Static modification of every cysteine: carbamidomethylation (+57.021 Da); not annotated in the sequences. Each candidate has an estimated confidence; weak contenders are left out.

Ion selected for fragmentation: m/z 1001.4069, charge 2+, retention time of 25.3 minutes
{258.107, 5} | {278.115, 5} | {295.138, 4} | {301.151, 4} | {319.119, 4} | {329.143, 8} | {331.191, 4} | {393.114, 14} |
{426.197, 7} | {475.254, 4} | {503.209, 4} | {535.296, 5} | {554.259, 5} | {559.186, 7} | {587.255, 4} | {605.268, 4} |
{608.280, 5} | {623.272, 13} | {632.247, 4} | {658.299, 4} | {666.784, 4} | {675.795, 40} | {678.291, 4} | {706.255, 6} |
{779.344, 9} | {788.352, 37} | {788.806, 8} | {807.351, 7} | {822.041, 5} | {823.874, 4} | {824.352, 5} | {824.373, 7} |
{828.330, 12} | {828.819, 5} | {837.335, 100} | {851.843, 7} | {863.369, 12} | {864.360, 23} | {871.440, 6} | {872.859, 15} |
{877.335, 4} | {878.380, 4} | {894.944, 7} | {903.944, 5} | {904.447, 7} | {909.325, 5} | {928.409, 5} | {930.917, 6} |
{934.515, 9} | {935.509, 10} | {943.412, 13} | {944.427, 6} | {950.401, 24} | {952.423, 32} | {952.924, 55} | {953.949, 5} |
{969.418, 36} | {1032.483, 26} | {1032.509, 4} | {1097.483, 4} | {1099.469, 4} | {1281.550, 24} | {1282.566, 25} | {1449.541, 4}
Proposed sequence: EGAAPQS(ph)PSFSGSEDSGSPK
Conf.: 0.90
PTMs: phosphorylation on S7 | Theoretical neutral mass: 2000.8001 Da | Mass error: -0.4 ppm | Explained intensity: 59% | Cleavages seen: 9 of 19 | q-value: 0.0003 | From protein: Beta-2-syntrophin (SNTB2, Q13425) | Location: 216-235 | Termini: one end was not made by the enzyme
Peaks accounted for: 475.25 = y5, 863.37 = y9, 950.40 = y10, 1097.48 = y11, 1281.55 = y13, 788.81 = y15^2, 837.34 = y16^2, 872.86 = y17^2, 258.11 = b3, 329.14 = b4, 426.20 = b5, 554.26 = b6, 788.35 = y8-H2O, 675.80 = y14-H3PO4^2, 828.33 = y16-H2O^2, 828.82 = y16-NH3^2, 823.87 = y17-H3PO4^2, 623.27 = b7-H3PO4, 807.35 = b9-H3PO4, 301.15 = a4, 952.42 = prec-H3PO4^2, 393.11 = int. PQS(ph), 824.37 = y17-H3PO4^2 isotope, 952.92 = prec-H3PO4^2 isotope

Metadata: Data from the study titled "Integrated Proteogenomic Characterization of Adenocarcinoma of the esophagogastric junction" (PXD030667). organism=Homo sapiens. Digestion: trypsin. The mass spectrometer used for acquisition was autoflex.